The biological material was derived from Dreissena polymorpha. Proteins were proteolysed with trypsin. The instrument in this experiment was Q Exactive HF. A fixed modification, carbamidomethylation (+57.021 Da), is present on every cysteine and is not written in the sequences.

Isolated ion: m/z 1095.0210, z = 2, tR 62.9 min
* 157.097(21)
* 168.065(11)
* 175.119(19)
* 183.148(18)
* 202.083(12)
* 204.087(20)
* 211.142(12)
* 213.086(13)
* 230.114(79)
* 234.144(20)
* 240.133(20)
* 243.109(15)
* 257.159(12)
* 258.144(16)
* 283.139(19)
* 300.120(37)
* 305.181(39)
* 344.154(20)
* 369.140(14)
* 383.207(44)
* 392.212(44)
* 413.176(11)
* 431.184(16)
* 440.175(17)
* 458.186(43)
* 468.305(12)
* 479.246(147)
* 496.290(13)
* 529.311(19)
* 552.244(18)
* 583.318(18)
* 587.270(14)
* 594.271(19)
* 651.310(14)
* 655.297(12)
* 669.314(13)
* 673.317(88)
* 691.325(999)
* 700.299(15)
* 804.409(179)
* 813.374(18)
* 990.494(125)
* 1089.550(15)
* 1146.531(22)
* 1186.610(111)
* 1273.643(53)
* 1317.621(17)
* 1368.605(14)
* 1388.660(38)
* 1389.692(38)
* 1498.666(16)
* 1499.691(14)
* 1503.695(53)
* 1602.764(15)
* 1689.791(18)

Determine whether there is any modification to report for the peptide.
No, nothing to report.

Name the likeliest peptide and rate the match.
GVTQNSVDDSPVWIPDSSASK [almost certain, 99%]

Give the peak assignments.
y2 = 234.14, y3 = 305.18, y4 = 392.21, y5 = 479.25, y6 = 594.27, y7 = 691.33, y8 = 804.41, y9 = 990.49, y10 = 1089.55, y11 = 1186.61, y12 = 1273.64, y13 = 1388.66, y14 = 1503.70, y15 = 1602.76, y16 = 1689.79, b2 = 157.10, b3 = 258.14, y7-H2O = 673.32, b3-H2O = 240.13, b7-NH3 = 669.31, b13-NH3 = 1368.61, int. IP-CO = 183.15, int. NS = 202.08, int. IP = 211.14, int. PD = 213.09, int. TQ = 230.11, int. QN = 243.11, int. DSP = 300.12, int. TQN = 344.15, int. PVW = 383.21, int. PDSSA = 458.19, int. PVWI = 496.29

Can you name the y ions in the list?
y2, y3, y4, y5, y6, y7, y8, y9, y10, y11, y12, y13, y14, y15 and y16.

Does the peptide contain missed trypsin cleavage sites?
No missed sites.